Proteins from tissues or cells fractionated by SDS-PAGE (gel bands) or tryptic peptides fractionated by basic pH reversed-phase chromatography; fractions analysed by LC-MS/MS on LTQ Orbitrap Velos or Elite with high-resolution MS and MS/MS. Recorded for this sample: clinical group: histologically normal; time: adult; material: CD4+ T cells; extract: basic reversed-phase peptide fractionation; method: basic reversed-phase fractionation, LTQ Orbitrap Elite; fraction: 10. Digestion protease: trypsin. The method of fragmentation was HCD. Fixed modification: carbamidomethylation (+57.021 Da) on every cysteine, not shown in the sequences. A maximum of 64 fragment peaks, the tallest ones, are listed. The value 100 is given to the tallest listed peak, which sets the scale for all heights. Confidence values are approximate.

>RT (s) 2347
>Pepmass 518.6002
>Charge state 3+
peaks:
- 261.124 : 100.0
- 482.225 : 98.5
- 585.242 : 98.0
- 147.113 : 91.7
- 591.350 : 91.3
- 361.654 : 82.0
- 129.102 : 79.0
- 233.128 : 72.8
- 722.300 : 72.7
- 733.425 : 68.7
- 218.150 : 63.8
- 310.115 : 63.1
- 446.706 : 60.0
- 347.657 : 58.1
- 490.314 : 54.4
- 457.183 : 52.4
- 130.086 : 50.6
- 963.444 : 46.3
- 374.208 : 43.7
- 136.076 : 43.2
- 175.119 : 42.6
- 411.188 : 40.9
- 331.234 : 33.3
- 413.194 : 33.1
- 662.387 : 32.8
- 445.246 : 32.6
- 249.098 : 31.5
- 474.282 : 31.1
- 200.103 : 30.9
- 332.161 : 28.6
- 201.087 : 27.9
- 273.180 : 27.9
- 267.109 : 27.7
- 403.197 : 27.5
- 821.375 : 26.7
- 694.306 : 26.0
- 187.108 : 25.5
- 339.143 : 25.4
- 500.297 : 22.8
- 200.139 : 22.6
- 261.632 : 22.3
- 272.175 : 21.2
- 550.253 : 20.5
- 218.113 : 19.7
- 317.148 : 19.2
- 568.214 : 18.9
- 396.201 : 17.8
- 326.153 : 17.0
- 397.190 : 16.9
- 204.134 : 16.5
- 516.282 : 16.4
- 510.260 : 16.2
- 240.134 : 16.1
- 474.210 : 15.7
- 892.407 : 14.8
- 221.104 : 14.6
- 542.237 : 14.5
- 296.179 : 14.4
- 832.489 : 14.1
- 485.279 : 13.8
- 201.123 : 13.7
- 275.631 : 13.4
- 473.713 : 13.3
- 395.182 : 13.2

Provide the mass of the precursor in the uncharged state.
M = (m/z − 1.00728) × 3 = 1552.779 Da.

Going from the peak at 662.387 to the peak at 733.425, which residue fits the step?
A difference of 71.038 is observed; it matches alanine (A), residue mass 71.037.

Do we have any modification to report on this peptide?
Yes, report carbamylation on the N-terminus.

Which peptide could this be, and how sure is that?
[Carbamyl]-EHFQHVAAPYIAK
Match confidence: very strong

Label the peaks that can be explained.
129.102 → y1-H2O+
130.086 → y1-NH3+
136.076 → imm Y
147.113 → y1+
200.139 → y2-H2O+
201.123 → y2-NH3+
218.150 → y2+
233.128 → int. PY-CO
240.134 → int. AAP
261.124 → int. PY
296.179 → y5++
310.115 → b2+
331.234 → y3+
332.161 → int. APY
361.654 → b5++
374.208 → int. PYI
403.197 → int. AAPY
411.188 → b6++
413.194 → int. HFQ
445.246 → int. APYI
446.706 → b7++
457.183 → b3+
473.713 → b8-NH3++
474.210 → b8-NH3++ M+1
482.225 → b8++
485.279 → y9++
550.253 → int. HFQH
568.214 → b4-NH3+
585.242 → b4+
591.350 → y5+
662.387 → y6+
694.306 → a5+
722.300 → b5+
733.425 → y7+
821.375 → b6+
832.489 → y8+
892.407 → b7+
963.444 → b8+

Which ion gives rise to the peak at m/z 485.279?
The ion y9++ accounts for m/z 485.279: the last 9 residues (HVAAPYIAK), charge 2+.

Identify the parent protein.
Activity-dependent neuroprotector homeobox protein (ADNP, Q9H2P0), residues 187 to 199.

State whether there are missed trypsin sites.
No missed sites.